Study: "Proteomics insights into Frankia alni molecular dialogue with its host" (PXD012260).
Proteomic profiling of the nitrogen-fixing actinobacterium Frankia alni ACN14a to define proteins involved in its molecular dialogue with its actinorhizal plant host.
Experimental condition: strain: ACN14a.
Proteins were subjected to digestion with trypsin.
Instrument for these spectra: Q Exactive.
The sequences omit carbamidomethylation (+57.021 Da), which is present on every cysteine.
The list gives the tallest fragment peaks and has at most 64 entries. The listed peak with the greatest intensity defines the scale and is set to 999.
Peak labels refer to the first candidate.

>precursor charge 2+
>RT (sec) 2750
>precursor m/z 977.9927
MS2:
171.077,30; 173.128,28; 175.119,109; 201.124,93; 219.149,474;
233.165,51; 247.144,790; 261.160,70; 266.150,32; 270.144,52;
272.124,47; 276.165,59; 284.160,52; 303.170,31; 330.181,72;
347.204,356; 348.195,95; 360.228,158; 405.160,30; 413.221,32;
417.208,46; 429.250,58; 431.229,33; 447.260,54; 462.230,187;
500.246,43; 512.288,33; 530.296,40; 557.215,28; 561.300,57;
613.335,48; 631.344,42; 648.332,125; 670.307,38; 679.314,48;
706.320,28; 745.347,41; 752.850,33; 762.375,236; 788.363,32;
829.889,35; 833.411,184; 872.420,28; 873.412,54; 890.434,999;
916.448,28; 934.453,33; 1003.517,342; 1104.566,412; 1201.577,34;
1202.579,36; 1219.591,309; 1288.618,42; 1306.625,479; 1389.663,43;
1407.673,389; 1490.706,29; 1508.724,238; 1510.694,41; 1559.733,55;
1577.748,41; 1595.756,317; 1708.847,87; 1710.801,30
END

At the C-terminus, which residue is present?
The residue is arginine (R).

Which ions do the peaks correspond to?
175.119 [y1+], 276.165 [y2+], 347.204 [y3+], 462.230 [y4+], 561.300 [y5+], 648.332 [y6+], 762.375 [y7+], 833.411 [y8+], 890.434 [y9+], 1003.517 [y10+], 1104.566 [y11+], 1219.591 [y12+], 1306.625 [y13+], 1407.673 [y14+], 1508.724 [y15+], 1595.756 [y16+], 1708.847 [y17+], 247.144 [b2+], 360.228 [b3+], 447.260 [b4+], 330.181 [y3-NH3+], 745.347 [y7-NH3+], 872.420 [y9-H2O+], 873.412 [y9-NH3+], 1201.577 [y12-H2O+], 1288.618 [y13-H2O+], 1389.663 [y14-H2O+], 1490.706 [y15-H2O+], 1577.748 [y16-H2O+], 429.250 [b4-H2O+], 530.296 [b5-H2O+], 631.344 [b6-H2O+], 934.453 [b9-H2O+], 219.149 [a2+], 173.128 [internal LS-CO], 201.124 [internal LS], 233.165 [internal FL-CO], 261.160 [internal FL], 348.195 [internal FLS], 405.160 [internal TTSD], 1202.579 [y12-H2O+ isotope]

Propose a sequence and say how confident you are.
  VFLSTTSDTLGANSVDATR (almost certain)

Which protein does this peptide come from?
Polysaccharide chain length determinant N-terminal domain-containing protein (FRAAL6249, Q0RCF3), residues 59 to 77.

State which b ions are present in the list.
b2, b3 and b4.

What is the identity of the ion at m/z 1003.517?
Identity of m/z 1003.517: y10+ - the last 10 residues (LGANSVDATR), charge 1+.